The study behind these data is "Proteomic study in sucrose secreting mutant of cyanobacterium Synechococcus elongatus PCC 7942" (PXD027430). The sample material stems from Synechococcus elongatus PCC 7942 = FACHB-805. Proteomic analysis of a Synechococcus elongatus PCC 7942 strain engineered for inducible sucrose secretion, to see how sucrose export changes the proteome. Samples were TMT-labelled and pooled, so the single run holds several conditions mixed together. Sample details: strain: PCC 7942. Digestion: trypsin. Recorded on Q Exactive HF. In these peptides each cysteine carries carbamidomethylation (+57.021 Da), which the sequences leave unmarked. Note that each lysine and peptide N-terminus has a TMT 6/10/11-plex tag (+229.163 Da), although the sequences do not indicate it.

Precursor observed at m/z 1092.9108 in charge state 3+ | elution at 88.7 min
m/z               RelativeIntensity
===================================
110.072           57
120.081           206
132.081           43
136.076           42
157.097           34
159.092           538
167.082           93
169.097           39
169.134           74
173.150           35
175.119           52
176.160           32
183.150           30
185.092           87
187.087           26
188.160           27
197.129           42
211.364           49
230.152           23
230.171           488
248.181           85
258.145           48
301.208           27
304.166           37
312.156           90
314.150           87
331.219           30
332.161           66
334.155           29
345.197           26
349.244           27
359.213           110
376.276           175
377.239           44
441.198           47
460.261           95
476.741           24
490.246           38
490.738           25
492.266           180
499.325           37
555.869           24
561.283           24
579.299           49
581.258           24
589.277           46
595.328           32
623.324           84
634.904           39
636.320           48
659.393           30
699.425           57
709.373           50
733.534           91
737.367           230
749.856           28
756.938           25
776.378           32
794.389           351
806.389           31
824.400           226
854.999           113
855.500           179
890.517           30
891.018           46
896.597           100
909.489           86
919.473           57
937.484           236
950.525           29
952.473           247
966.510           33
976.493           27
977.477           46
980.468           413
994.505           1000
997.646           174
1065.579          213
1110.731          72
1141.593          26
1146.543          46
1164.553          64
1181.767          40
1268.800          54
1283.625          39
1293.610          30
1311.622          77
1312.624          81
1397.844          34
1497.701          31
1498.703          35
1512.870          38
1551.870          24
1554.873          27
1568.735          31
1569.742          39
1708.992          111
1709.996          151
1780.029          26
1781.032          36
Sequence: FDSGTGWPSFWAPVDESAITYKK
Confidence: 99%
PTMs: only the fixed ones; Molecular formula: C146[13C]12H229N30[15N]3O42; Calculated monoisotopic mass: 3275.7112 Da; Precursor error: -0.2 ppm; Bond coverage: 20 of 22; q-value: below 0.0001; Protein match: Peptide methionine sulfoxide reductase MsrB (msrB, Q31L49); Position in protein: 62-84; Precursor neutral mass: 3275.711 Da; Residues the ladder does not order: P8-S9, P13-V14
Peak assignments: 120.081 Imm-F, 136.076 Imm-Y, 157.097 internal PS-28, 159.092 Imm-W, 167.082 internal PS-18, 169.097 internal AP, 169.134 internal PV-28, 185.092 internal PS, 197.129 internal PV, 230.171 tag ion, 312.156 internal PVD, 314.150 internal PSF-18, 332.161 internal PSF, 334.155 internal FW, 349.244 a1, 376.276 y1, 377.239 b1, 441.198 internal PVDE, 492.266 b2, 499.325 y4^2, 555.869 y5^2, 561.283 b3-18, 579.299 b3, 589.277 internal PSFWA, 634.904 y7^2, 636.320 b4, 699.425 y8^2, 709.373 a5, 733.534 y2, 737.367 b5, 756.938 y9^2, 776.378 b6-18, 794.389 b6, 854.999 y11^2, 855.500 y11^2 iso1, 890.517 y12^2, 891.018 y12^2 iso1, 896.597 y3, 952.473 a7, 980.468 b7, 997.646 y4, 1110.731 y5, 1146.543 b9-18, 1164.553 b9, 1181.767 y6, 1268.800 y7, 1283.625 a10, 1293.610 b10-18, 1311.622 b10, 1312.624 b10 iso1, 1397.844 y8, 1497.701 b11, 1498.703 b11 iso1, 1512.870 y9, 1568.735 b12, 1569.742 b12 iso1, 1708.992 y11, 1709.996 y11 iso1, 1780.029 y12, 1781.032 y12 iso1